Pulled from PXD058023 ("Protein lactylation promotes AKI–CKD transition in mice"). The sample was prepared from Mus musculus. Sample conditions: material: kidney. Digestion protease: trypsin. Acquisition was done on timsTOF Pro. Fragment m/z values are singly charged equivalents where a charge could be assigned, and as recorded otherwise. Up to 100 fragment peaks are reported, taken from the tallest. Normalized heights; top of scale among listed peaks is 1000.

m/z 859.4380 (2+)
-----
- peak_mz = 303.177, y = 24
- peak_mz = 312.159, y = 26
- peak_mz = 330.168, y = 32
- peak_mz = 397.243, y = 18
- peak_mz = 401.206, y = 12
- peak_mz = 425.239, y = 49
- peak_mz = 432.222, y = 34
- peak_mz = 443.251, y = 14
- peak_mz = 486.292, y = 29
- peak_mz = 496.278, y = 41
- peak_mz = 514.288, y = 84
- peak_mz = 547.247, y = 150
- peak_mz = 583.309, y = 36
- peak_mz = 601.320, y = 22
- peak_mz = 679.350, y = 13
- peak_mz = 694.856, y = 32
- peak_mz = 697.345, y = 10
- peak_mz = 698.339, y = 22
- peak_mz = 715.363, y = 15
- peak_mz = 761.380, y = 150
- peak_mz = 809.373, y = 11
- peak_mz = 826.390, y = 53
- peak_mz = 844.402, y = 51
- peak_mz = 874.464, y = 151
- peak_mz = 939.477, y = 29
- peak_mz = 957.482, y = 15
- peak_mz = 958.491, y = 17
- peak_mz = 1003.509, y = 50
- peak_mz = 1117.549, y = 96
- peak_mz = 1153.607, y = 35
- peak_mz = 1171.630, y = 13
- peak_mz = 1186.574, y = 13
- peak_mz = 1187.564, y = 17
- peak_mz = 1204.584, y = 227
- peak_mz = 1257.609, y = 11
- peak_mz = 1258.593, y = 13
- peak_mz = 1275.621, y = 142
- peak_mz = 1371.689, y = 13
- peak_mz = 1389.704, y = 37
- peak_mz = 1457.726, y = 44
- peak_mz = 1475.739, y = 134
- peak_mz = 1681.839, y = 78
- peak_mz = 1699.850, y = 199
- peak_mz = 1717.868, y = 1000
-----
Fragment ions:
- 303.177: y3 +GAR
- 432.222: y4 +E
- 547.247: y5 +D
- 761.380: y6 +K(hib)
- 874.464: y7 +L
- 1003.509: y8 +E
- 1117.549: y9 +N
- 1204.584: y10 +S
- 1275.621: y11 +A
- 694.856: y12^2 +L
- 1475.739: y13 +S
- 330.168: b3 +ELS
- 443.251: b4 +L
- 514.288: b5 +A
- 601.320: b6 +S
- 715.363: b7 +N
- 844.402: b8 +E
- 957.482: b9 +L
- 1171.630: b10 +K(hib)
- 1186.574: y10-H2O
- 1187.564: y10-NH3
- 1257.609: y11-H2O
- 1258.593: y11-NH3
- 1371.689: y12-NH3
- 1457.726: y13-H2O
- 312.159: b3-H2O
- 425.239: b4-H2O
- 496.278: b5-H2O
- 583.309: b6-H2O
- 697.345: b7-H2O
- 698.339: b7-NH3
- 826.390: b8-H2O
- 939.477: b9-H2O
- 1153.607: b10-H2O
- 486.292: a5
- 1717.868: parent
- 958.491: b9 iso1
Leading candidate: ELSLASNELK(hib)DEGAR
ID confidence: 90%
Modified residues: hydroxyisobutyrylation on K10; Molecular formula: C71H120N20O29; Mass error: +4.9 ppm; Matched intensity: 89%; Neutral mass: 1716.861 Da; Stretches of unproven order: E1-L2, G13-R15